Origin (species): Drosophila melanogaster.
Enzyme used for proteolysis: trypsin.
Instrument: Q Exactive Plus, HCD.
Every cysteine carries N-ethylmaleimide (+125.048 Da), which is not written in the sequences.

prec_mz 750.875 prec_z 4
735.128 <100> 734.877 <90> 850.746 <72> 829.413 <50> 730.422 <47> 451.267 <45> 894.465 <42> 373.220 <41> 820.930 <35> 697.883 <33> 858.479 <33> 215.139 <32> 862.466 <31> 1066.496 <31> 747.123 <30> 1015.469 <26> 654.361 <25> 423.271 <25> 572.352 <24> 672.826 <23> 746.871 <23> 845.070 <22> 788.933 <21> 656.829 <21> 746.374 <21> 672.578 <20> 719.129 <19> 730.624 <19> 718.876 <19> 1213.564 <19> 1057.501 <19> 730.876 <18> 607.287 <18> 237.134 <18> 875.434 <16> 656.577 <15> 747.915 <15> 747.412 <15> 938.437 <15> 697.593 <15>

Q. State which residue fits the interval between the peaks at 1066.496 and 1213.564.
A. It works out to 147.068, which fits phenylalanine (F) (residue mass 147.068).

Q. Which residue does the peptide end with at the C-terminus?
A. It is arginine (R).

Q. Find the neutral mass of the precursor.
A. M = (m/z − 1.00728) × 4 = 2999.471 Da.

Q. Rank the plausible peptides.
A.
#1 TIVHPNEM(ox)QFFM(ox)VSHQAIQGTAKPTR | 0.99

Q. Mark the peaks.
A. b2 at 215.139 | internal VH at 237.134 | y3 at 373.220 | a4 at 423.271 | b4 at 451.267 | y5 at 572.352 | b10++ at 607.287 | y12++ at 654.361 | y23++++ at 672.578 | y23++++ isotope at 672.826 | y13++ at 697.883 | y7 at 730.422 | precursor-CH4SO++++ at 734.877 | precursor-CH4SO++++ isotope at 735.128 | precursor-H2O++++ at 746.374 | y14++ at 747.412 | y14++ isotope at 747.915 | y15-CH4SO++ at 788.933 | y15++ at 820.930 | y22+++ at 850.746 | y8 at 858.479 | y16-CH4SO++ at 862.466 | y16++ at 894.465 | b8 at 938.437 | b17++ at 1015.469 | b9 at 1066.496 | b10 at 1213.564